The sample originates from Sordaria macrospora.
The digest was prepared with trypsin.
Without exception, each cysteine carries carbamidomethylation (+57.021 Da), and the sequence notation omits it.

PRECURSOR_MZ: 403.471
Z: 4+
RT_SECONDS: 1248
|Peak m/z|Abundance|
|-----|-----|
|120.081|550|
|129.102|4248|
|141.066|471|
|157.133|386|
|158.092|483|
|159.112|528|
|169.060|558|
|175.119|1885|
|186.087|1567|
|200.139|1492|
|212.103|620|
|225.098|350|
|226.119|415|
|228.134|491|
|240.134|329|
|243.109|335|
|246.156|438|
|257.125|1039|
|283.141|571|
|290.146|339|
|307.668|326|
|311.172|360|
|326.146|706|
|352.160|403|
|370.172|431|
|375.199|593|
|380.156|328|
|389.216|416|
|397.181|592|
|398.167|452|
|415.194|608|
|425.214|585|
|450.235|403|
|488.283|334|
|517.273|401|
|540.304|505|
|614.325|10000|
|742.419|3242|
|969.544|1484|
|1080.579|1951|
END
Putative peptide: ANAASVQNIKPQVDR - firm, 99%
Chemical formula: C67H115N23O23 | Monoisotopic mass: 1609.8536 Da | Share of listed intensity explained: 69% | Bond coverage: 10 of 14
Peak annotations: 158.092 is a2, 169.060 is b2-NH3, 175.119 is y1, 186.087 is b2, 200.139 is int VQ-CO, 226.119 is int PQ, 228.134 is int VQ, 243.109 is int QN, 257.125 is b3, 290.146 is y2, 307.668 is y5²⁺, 389.216 is y3, 397.181 is b5-H2O, 398.167 is b5-NH3, 415.194 is b5, 517.273 is y4, 540.304 is y9-H2O²⁺, 614.325 is y5, 742.419 is y6, 969.544 is y8, 1080.579 is y9-NH3